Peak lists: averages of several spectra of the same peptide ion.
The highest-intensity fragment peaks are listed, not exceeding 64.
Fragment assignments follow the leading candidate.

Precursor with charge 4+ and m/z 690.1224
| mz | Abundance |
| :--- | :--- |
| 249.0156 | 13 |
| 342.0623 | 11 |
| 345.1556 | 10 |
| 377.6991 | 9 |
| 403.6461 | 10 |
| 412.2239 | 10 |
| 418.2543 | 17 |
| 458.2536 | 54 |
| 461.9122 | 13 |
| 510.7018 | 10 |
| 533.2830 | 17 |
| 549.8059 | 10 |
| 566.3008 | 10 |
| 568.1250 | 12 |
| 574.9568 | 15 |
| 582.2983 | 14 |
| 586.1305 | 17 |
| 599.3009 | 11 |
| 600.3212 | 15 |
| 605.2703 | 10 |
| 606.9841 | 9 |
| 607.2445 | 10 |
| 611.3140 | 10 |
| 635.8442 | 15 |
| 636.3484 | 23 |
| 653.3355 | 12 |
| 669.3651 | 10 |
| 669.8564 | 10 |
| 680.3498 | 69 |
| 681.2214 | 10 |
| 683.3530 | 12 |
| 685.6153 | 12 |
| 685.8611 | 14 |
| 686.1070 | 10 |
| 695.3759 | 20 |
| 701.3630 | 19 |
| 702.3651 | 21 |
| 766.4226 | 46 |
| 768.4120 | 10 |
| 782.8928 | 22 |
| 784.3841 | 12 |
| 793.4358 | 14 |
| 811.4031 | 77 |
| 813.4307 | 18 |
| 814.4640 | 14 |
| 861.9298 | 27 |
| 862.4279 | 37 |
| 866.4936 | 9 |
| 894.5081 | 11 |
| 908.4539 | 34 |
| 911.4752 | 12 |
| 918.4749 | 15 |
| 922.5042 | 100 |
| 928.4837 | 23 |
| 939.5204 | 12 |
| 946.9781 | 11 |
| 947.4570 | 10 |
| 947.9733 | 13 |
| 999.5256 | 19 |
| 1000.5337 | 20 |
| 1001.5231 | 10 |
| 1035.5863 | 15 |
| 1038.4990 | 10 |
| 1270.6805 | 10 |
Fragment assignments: 458.2536 = y4 | 701.3630 = y6 | 814.4640 = y7 | 928.4837 = y8 | 999.5256 = y9 | 549.8059 = y10++ | 600.3212 = y11++ | 1270.6805 = y12 | 635.8442 = y12++ | 782.8928 = y14++ | 811.4031 = y15++ | 861.9298 = y16++ | 574.9568 = y16+++ | 918.4749 = y17++ | 946.9781 = y18++ | 582.2983 = b5 | 695.3759 = b6 | 766.4226 = b7 | 922.5042 = b9 | 1035.5863 = b10 | 683.3530 = y6-H2O | 911.4752 = y8-NH3 | 669.8564 = b13-H2O++ | 894.5081 = a9 | 685.6153 = prec-H2O++++ | 685.8611 = prec-NH3++++ | 636.3484 = y12++ M+1 | 686.1070 = prec-NH3++++ M+1 | 862.4279 = y16++ M+1 | 1000.5337 = y9 M+1 | 1001.5231 = y9 M+2
Best candidate: ISLHMIAVGLTGYMATVANLKDPVDK
Assignment confidence: 0.99
Modified residues: none
Chemical formula: C123H205N31O36S2
Monoisotopic mass: 2756.4605 Da
Cleavages seen: 16 of 25
Stretches of unproven order: I1-M5, Y13-M14, K21-D22, P23-K26

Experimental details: This one is from Zea mays. Dissociation method: CID.